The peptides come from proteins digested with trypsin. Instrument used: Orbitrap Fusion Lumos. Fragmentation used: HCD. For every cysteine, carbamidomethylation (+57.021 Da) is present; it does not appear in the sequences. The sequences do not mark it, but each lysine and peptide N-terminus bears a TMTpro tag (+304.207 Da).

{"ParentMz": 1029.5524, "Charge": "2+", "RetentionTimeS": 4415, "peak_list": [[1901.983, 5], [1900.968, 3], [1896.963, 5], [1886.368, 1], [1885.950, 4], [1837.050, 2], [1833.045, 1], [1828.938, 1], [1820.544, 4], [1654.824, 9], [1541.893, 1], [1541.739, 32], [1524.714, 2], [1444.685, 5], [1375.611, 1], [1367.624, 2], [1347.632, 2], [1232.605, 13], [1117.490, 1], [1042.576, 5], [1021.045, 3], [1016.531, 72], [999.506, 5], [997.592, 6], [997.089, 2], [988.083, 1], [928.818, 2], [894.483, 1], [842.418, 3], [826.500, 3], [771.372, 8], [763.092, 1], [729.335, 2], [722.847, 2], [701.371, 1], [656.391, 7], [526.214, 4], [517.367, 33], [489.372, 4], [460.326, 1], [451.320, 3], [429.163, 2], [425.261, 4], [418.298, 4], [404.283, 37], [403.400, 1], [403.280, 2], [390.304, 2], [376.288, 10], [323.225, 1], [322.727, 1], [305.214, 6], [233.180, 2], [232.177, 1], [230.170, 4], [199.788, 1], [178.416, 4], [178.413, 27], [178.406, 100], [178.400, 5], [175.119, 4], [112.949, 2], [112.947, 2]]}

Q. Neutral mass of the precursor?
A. 2057.090 Da, the result of (m/z minus 1.00728) times 2.

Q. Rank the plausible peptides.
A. VLPPDTDPAFFEHLR (prob. 0.99)

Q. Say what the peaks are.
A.
175.119	y1
425.261	y3
701.371	y5
1016.531	y8
1232.605	y10
1347.632	y11
1444.685	y12
722.847	y12^2
1541.739	y13
771.372	y13^2
1654.824	y14
404.283	b1
517.367	b2
826.500	b5
1042.576	b7
999.506	y8-NH3
1524.714	y13-NH3
376.288	a1
489.372	a2
1021.045	p-NH3^2
429.163	internal PDTD
526.214	internal PPDTD
729.335	internal PAFFEH
305.214	tag ion